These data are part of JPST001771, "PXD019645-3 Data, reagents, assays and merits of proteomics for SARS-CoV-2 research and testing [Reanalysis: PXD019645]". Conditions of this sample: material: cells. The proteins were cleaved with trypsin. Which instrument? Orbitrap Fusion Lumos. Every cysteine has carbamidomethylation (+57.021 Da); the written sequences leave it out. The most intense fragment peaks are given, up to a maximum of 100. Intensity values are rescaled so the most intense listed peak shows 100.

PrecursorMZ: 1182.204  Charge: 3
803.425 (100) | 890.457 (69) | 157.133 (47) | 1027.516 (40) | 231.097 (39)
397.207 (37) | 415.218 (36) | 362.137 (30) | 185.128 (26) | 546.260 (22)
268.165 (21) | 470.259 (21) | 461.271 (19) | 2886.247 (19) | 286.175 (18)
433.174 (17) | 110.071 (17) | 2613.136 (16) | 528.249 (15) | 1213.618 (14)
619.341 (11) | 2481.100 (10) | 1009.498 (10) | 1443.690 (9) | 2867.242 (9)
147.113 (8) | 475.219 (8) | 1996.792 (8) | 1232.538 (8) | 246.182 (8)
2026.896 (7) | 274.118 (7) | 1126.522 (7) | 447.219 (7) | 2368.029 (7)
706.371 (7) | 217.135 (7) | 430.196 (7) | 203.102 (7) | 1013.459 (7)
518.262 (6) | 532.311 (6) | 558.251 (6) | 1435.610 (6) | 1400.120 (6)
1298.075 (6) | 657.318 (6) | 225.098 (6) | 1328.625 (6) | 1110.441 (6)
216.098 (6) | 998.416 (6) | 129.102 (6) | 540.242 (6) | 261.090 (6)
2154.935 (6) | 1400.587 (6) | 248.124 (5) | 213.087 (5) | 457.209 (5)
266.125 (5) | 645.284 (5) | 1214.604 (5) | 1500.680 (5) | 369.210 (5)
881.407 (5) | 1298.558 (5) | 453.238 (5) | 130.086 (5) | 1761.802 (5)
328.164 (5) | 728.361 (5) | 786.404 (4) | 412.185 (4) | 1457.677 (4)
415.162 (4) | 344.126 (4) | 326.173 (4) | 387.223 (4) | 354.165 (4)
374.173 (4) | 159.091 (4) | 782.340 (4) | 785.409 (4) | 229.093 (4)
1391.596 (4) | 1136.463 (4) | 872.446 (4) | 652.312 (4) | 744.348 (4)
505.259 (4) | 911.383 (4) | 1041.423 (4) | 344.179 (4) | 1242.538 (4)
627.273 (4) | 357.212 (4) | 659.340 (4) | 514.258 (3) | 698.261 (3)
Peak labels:
- 147.113: y1 +K
- 246.182: y2 +V
- 461.271: y4 +SQ
- 532.311: y5 +A
- 619.341: y6 +S
- 706.371: y7 +S
- 803.425: y8 +P
- 890.457: y9 +S
- 1027.516: y10 +H
- 514.258: y10 2+
- 1213.618: y12 +SV
- 1328.625: y13 +D
- 1457.677: y14 +E
- 1013.459: y19 2+
- 2154.935: y20 +E
- 2613.136: y24
- 1400.120: y25 2+ +W
- 2886.247: y26 +S
- 185.128: b2 +AI
- 286.175: b3 +T
- 415.218: b4 +E
- 546.260: b5 +M
- 659.340: b6 +I
- 129.102: y1-H2O
- 130.086: y1-NH3
- 357.212: y3-NH3
- 785.409: y8-H2O
- 786.404: y8-NH3
- 872.446: y9-H2O
- 1009.498: y10-H2O
- 505.259: y10-H2O 2+
- 1232.538: y23-H2O 2+
- 1298.075: y24-H2O 2+
- 1298.558: y24-NH3 2+
- 1391.596: y25-NH3 2+
- 268.165: b3-H2O
- 397.207: b4-H2O
- 528.249: b5-H2O
- 728.361: b7-H2O
- 157.133: a2
- 387.223: a4
- 518.262: a5
- 203.102: internal TE-CO
- 213.087: internal TE-H2O
- 216.098: internal SQ
- 225.098: internal HS
- 229.093: internal NN
- 231.097: internal TE
- 261.090: internal EM
- 266.125: internal HQ
- 274.118: internal SW
- 326.173: internal ITE-H2O
- 328.164: internal NNV
- 344.126: internal TEM-H2O
- 344.179: internal ITE
- 362.137: internal TEM
- 374.173: internal EMI
- 430.196: internal PSSAS
- 475.219: internal ITEM
- 558.251: internal PSSASQ
- 110.071: imm. H
- 159.091: imm. W
Leading candidate: AITEMISWMNNVEHQTSDEDSVHSPSSASQVK
Chance of being right: 0.99
Modified residues: none
Monoisotopic mass: 3543.5882 Da
Bond coverage: 21 of 31
Measured neutral mass: 3543.590 Da